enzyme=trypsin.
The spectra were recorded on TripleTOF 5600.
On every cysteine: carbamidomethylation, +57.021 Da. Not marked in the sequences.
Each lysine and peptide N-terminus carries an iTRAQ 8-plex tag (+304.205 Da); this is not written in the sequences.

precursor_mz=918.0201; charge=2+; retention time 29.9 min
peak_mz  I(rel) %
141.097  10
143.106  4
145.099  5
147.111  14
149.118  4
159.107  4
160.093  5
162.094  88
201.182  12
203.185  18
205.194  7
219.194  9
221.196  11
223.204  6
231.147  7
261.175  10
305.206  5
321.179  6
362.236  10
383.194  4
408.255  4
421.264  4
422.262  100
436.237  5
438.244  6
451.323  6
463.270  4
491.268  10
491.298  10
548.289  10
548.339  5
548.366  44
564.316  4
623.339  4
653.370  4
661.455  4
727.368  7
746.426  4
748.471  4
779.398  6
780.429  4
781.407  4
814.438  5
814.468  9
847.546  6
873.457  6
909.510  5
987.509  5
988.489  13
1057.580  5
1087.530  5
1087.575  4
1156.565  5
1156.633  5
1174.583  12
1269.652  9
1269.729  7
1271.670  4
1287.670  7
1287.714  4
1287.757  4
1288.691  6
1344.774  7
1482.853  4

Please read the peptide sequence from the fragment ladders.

Neutral precursor mass: 1834.026 Da, from m/z 918.0201 at charge 2+.

y series | from C-terminus | start H2O + H+ (19.018):
y1 451.323: +432.305 = K(+304.21)
y2 548.366: +97.043 = P
y3 661.455: +113.089 = L/I
y 847.546: +186.091 = perhaps W, or S + V (order unknown)
y 1344.774: +497.228 = a gap (residues unknown)
Subtract the last y ion from the whole peptide (MH+): 490.26 = perhaps A + D, or E + G, after taking off the terminal +304.21 (order unknown)

b ladder (N-terminus first), start = proton (1.007):
b1 362.236: +361.229 = G with the terminal +304.21
b2 491.268: +129.032 = E
b3 548.289: +57.021 = G
b 873.457: +325.168 = a gap (residues unknown)
b 988.489: +115.032 = D
b 1087.575: +99.086 = V

Given the precursor mass, the b ion at 1087.575 and the y ion at 661.455 break bonds that are 87.01 apart: S

From these steps alone: GEG[325.168 Da]DVSLPK. L stands for leucine or isoleucine, which have the same mass.

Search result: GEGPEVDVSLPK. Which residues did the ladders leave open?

325.168 Da is PEV, whose residues add up to 325.164.
The whole peptide comes to 1834.030 Da, against 1834.026 measured.

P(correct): 99%
What each peak is:
mz,ion
362.236,b1
383.194,int(GPEV)
451.323,y1
491.268,b2
548.289,b3
548.366,y2
661.455,y3
847.546,y5
873.457,b6
909.510,p-NH3++
988.489,b7
1087.575,b8
1156.565,b9-H2O
1174.583,b9
1269.652,b10-H2O
1269.729,y9-H2O
1287.670,b10
1287.757,y9
1344.774,y10